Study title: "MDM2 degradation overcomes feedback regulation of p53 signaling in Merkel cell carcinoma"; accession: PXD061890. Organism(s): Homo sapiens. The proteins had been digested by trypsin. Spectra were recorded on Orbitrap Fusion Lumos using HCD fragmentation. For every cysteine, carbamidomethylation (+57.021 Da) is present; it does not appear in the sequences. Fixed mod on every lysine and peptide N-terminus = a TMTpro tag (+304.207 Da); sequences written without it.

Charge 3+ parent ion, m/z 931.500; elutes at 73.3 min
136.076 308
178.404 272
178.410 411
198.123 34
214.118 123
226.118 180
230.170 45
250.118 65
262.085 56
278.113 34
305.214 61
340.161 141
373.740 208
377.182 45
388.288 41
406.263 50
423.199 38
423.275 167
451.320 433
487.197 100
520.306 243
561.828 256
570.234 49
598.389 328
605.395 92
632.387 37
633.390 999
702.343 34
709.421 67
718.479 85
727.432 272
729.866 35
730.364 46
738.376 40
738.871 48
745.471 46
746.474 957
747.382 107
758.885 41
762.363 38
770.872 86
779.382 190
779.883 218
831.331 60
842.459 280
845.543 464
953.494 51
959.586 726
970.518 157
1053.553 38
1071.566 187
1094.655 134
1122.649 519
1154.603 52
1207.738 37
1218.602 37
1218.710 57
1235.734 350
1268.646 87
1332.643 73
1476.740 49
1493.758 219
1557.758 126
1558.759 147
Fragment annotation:
451.32 y1 +K
598.39 y2 +F
727.43 y3 +E
842.46 y4 +D
970.52 y5 +Q
1071.57 y6 +T
1218.60 y7 +M[+15.9949]
1332.64 y8 +N
1557.76 y10 +PQ
779.38 y10²⁺
406.26 b1 +T
520.31 b2 +N
633.39 b3 +L
746.47 b4 +I
845.54 b5 +V
959.59 b6 +N
1122.65 b7 +Y
1235.73 b8 +L
709.42 y3-H2O
953.49 y5-NH3
1053.55 y6-H2O
1154.60 y7-CH4SO
1268.65 y8-CH4SO
1493.76 y10-CH4SO
747.38 y10-CH4SO²⁺
770.87 y10-NH3²⁺
1218.71 b8-NH3
605.40 a3
718.48 a4
1094.66 a7
1207.74 a8
198.12 internal PQ-CO
214.12 internal VN
226.12 internal PQ
250.12 internal NY-CO
262.09 internal NM[+15.9949]
278.11 internal NY
340.16 internal PQN
377.18 internal VNY
487.20 internal PQNM[+15.9949]
136.08 Imm-Y
305.21 cleaved tag
779.88 y10²⁺ iso1
1558.76 y10 iso1
Potential peptides:
#1 TNLIVNYLPQNM[+15.9949]TQDEFK: 0.99
Modifications: oxidation on M12 | Molecular formula: C112[13C]14H200N26[15N]4O38S | Theoretical neutral mass: 2791.4712 Da | Backbone bonds with an ion: 16 of 17 | Measured neutral mass: 2791.478 Da | Residues the ladder does not order: P9-Q10